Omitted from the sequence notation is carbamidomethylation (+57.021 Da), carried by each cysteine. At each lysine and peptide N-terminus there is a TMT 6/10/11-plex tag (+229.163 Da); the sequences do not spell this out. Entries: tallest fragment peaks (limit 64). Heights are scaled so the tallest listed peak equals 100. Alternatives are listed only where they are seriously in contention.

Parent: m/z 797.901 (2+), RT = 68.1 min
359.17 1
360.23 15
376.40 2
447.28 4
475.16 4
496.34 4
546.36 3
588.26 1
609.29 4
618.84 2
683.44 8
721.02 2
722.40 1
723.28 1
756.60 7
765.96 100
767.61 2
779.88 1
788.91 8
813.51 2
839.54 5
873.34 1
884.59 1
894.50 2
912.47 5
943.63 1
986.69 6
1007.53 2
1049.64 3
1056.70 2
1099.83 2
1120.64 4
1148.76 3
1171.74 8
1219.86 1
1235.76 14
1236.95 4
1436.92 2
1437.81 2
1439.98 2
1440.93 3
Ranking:
1. SM[+15.9949]EETAILN[+0.9840]GQR, 70%
2. none of these, 30%
Observed mass: 1593.787 Da
Matched peaks: 360.23 [y_3], 447.28 [b_2-NH3], 475.16 [y_4], 683.44 [y_6-H2O], 722.40 [b_4], 788.91 [prec-H2O^2], 894.50 [b_6], 1007.53 [b_7], 1120.64 [b_8], 1235.76 [b_9], 1236.95 [b_9 13C]

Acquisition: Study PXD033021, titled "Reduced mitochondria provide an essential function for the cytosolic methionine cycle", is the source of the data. The sample comes from Paratrimastix pyriformis. Recorded for this sample: material: cells; tmt channels: differential centrifugation subcellular fractions (LOPIT). Protein cleavage by trypsin. The peptide ions were fragmented by CID; the mass spectrometer was Orbitrap Fusion. Fragments were measured at unit resolution, so match them within 0.5 m/z.